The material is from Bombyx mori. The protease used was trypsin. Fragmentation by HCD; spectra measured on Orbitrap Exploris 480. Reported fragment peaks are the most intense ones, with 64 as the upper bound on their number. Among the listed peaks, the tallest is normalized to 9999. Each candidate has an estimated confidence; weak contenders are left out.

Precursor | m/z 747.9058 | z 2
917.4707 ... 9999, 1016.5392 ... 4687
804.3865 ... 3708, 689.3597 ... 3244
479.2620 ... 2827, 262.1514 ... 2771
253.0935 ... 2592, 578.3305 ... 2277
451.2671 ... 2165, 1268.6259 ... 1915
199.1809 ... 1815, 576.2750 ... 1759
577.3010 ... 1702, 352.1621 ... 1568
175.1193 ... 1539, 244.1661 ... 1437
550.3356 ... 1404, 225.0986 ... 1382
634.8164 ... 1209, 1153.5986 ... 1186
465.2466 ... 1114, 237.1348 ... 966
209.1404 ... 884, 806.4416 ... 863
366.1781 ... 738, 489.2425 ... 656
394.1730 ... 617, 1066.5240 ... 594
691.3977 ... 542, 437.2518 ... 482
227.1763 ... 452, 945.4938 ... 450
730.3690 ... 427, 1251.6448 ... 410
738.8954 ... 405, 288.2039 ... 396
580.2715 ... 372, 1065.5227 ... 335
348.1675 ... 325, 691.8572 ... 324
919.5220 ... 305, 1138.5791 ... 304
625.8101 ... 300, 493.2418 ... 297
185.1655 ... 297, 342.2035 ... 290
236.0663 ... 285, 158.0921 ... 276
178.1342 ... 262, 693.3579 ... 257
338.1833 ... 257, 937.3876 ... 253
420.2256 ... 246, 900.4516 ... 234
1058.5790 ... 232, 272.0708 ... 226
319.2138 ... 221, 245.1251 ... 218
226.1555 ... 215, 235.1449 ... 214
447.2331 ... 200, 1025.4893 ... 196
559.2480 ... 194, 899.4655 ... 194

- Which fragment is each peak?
  y1 +R = 175.1193; y4 +GQE = 489.2425; y5 +S = 576.2750; y6 +I = 689.3597; y7 +D = 804.3865; y8 +L = 917.4707; y9 +V = 1016.5392; y10 +H = 1153.5986; y10++ = 577.3010; y11 +D = 1268.6259; y11++ = 634.8164; b2 +II = 227.1763; b3 +D = 342.2035; b4 +H = 479.2620; b5 +V = 578.3305; b7 +LD = 806.4416; b8 +I = 919.5220; y1-NH3 = 158.0921; y5-NH3 = 559.2480; y8-H2O = 899.4655; y8-NH3 = 900.4516; y11-H2O++ = 625.8101; a2 = 199.1809; a4 = 451.2671; a5 = 550.3356; precursor-H2O++ = 738.8954; HV-CO internal = 209.1404; DH-CO internal = 225.0986; HV internal = 237.1348; DH internal = 253.0935; DHV internal = 352.1621; IDH internal = 366.1781; IDHV internal = 465.2466

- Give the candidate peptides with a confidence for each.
  1. IIDHVLDISGQER (confidence 90%)

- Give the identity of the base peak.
  m/z 917.4707: y8, the last 8 residues (LDISGQER), charge 1+.

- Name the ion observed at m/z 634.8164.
  The signal at m/z 634.8164 is annotated y11++: the last 11 residues (DHVLDISGQER), charge 2+.

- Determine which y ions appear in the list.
  y1, y4, y5, y6, y7, y8, y9, y10 and y11.

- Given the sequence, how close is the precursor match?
  The theoretical value, m/z 747.8992, yields a relative error of +8.9 ppm.